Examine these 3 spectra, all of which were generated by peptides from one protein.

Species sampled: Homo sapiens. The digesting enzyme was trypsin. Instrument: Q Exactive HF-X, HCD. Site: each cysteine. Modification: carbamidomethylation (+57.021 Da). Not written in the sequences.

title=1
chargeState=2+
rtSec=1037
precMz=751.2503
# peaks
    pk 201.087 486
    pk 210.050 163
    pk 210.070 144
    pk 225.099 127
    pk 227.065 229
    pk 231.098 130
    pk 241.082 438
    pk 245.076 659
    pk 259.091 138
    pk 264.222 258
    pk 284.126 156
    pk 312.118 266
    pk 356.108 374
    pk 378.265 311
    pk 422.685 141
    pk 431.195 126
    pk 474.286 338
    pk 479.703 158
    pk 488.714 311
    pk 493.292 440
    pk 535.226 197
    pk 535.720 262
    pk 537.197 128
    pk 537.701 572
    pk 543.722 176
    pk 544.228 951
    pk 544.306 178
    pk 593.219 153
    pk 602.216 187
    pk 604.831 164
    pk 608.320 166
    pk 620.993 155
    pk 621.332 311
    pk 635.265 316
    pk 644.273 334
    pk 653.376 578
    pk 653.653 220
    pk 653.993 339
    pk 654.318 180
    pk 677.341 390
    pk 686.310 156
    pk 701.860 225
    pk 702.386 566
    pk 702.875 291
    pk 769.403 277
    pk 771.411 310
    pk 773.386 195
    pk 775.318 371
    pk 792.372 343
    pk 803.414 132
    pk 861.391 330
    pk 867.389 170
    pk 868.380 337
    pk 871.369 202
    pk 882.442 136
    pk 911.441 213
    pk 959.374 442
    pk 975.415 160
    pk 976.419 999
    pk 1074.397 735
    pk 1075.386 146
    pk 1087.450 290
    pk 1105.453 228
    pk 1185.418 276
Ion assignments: y2 = 264.22, y3 = 378.27, y4 = 493.29, y5 = 608.32, y6 = 775.32, b2 = 201.09, y6-H3PO4 = 677.34, y7-H3PO4 = 792.37, y8-H3PO4 = 959.37, y9-H3PO4 = 1074.40, y9-H3PO4++ = 537.70, y10-H3PO4++ = 602.22, b3-H2O = 312.12
Likeliest peptide: EAEDS[+79.9663]DS[+79.9663]DDNIK[+4.0251]
Confidence: 0.99
Alternatives: nothing close

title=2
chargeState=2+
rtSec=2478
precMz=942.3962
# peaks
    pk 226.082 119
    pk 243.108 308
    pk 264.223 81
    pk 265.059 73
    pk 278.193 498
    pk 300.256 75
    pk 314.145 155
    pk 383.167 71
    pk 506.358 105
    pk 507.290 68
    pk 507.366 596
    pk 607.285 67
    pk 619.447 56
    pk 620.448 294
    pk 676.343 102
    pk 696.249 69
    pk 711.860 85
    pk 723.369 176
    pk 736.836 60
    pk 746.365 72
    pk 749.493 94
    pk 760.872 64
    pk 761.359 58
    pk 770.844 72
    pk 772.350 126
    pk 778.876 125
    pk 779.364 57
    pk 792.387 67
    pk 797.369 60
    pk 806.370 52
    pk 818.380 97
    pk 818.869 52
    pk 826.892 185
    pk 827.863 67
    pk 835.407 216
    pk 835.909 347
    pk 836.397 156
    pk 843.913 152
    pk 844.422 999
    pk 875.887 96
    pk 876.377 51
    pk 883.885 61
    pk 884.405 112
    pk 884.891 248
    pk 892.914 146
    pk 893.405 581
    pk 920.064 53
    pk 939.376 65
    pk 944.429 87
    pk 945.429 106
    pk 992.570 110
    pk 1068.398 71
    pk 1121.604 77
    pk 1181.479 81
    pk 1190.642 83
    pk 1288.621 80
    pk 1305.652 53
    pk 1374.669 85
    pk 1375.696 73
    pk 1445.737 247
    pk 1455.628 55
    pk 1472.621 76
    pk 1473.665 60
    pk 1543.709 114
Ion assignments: y2 = 278.19, y4 = 507.37, y5 = 620.45, y6 = 749.49, y8 = 992.57, y9 = 1121.60, y10 = 1288.62, b2 = 243.11, b3 = 314.15, y10-H3PO4 = 1190.64, y11-H3PO4 = 1305.65, y12-H3PO4++ = 736.84, y13-H3PO4 = 1543.71, y13-H3PO4++ = 772.35, y14-H3PO4++ = 836.40, y14-H2O++ = 876.38, b2-NH3 = 226.08, b4-H3PO4 = 383.17, precursor-H3PO4++ = 893.41
Likeliest peptide: NQAS[+79.9663]DS[+79.9663]ENEELPK[+4.0251]PR[+6.0201]
Confidence: 0.99
Alternatives: nothing close

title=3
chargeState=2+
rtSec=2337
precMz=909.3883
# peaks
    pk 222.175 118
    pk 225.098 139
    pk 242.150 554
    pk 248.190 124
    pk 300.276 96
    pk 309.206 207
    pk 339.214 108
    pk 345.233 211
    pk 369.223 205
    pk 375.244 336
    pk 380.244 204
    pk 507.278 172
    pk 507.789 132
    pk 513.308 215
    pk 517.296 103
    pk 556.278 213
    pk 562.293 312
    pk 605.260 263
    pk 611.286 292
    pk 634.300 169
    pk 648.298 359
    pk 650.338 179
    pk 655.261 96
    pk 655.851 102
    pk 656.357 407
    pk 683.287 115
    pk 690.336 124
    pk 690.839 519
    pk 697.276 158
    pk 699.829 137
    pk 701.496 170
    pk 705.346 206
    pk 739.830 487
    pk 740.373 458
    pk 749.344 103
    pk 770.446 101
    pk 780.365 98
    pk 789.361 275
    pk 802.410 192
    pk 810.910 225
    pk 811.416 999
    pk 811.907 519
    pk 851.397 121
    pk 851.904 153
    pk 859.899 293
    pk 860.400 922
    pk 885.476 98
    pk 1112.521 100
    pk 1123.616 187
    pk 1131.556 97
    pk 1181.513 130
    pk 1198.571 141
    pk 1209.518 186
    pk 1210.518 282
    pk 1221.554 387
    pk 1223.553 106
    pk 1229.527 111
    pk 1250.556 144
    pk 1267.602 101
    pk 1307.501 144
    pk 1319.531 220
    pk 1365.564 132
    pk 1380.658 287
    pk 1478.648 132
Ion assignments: y2 = 222.18, y3 = 309.21, y4 = 380.24, y7 = 770.45, y8 = 885.48, y10 = 1181.51, b3 = 242.15, y11-H3PO4 = 1198.57, y12-H3PO4 = 1365.56, y12-H3PO4++ = 683.29, y13-H3PO4 = 1478.65, y13-H3PO4++ = 739.83, y14-H3PO4++ = 789.36, precursor-H3PO4++ = 860.40
Likeliest peptide: AAVLS[+79.9663]DS[+79.9663]EDEEK[+4.0251]ASAK[+4.0251]
Confidence: 0.99
Alternatives: nothing close

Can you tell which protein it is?
Protein IWS1 homolog (IWS1, Q96ST2).

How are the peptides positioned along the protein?
NQASDSENEELPKPR (284-298), AAVLSDSEDEEKASAK (394-409), EAEDSDSDDNIK (507-518).

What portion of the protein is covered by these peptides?
The protein has 819 residues and they cover 43 of them (5%).